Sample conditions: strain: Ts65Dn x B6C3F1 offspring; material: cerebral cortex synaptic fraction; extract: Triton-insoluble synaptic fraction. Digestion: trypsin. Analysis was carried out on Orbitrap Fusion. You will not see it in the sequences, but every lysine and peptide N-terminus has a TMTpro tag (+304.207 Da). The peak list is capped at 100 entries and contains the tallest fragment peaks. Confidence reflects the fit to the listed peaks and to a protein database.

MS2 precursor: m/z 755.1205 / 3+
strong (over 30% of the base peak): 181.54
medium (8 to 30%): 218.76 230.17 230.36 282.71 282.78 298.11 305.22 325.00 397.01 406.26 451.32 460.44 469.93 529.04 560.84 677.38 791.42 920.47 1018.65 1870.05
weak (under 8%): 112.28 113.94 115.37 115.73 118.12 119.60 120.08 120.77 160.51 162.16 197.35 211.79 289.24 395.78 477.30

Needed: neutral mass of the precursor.
2262.340 Da, from (m/z − 1.00728) × 3.

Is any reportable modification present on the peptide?
No reportable modification.

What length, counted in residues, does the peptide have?
The peptide is 12 residues long.

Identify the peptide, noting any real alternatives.
1. TAAENEFVTLKK (confidence 99%)

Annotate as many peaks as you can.
120.08: imm. F
305.22: whole tag
406.26: b1
451.32: y1
477.30: b2
677.38: b4
791.42: b5
920.47: b6

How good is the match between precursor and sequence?
Compared with the calculated m/z (755.1208), the error amounts to -0.4 ppm.

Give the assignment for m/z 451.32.
The ion observed at m/z 451.32 is y1. It represents the last residue (K), charge 1+.

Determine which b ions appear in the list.
b1, b2, b4, b5 and b6.

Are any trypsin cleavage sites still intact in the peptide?
1, located after K11.